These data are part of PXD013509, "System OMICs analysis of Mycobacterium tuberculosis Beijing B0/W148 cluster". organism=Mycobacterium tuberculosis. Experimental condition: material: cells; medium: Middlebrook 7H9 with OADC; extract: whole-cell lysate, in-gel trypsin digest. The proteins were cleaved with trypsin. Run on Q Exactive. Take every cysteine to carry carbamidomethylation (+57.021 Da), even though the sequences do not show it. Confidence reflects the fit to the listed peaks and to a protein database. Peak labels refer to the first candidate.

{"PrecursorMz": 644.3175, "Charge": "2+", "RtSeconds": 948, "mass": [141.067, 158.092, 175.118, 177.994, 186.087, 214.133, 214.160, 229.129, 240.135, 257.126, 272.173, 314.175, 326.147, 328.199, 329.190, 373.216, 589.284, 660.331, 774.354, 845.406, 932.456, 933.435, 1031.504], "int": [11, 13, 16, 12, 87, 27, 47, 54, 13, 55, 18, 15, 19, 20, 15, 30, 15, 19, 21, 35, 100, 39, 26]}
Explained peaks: y1 = 175.118, y2 = 272.173, y3 = 373.216, y5 = 589.284, y6 = 660.331, y8 = 845.406, y9 = 932.456, y10 = 1031.504, b3 = 186.087, b4 = 257.126, a3 = 158.092, a4 = 229.129
First choice: AGGAVSANATDTPR (firm)
Chemical formula: C51H86N18O21
Theoretical neutral mass: 1286.6215 Da
Precursor error: -0.8 ppm
Explained intensity: 66%
Bond coverage: 9 of 13
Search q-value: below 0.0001
Neutral mass: 1286.620 Da
Stretches of unproven order: A1-G3, A7-N8, T10-D11